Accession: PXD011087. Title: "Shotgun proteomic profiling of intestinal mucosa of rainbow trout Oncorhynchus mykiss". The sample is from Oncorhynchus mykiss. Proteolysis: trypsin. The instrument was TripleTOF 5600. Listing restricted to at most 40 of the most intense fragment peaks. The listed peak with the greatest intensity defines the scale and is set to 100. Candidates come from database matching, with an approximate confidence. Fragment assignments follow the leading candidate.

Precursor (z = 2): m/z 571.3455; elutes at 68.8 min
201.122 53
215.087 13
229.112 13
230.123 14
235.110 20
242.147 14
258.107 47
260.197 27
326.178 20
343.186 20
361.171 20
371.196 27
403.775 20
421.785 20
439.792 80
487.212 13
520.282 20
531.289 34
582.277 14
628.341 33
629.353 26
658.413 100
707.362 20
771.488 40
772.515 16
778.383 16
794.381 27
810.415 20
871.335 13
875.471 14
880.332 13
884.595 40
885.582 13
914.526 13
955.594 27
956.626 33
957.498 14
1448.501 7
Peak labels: 260.20 -> y2 +LK | 658.41 -> y6 | 771.49 -> y7 +L | 884.60 -> y8 +L | 258.11 -> b3 +GEA | 371.20 -> b4 +L
Proposed peptide: GEALLGEVLLK [90%]
PTMs: none; Elemental formula: C52H92N12O16; Calculated monoisotopic mass: 1140.6754 Da; Mass error: +0.9 ppm; Explained intensity: 29%; Observed mass: 1140.676 Da; Order not shown by the fragments: G1-A3, G6-L9, L10-K11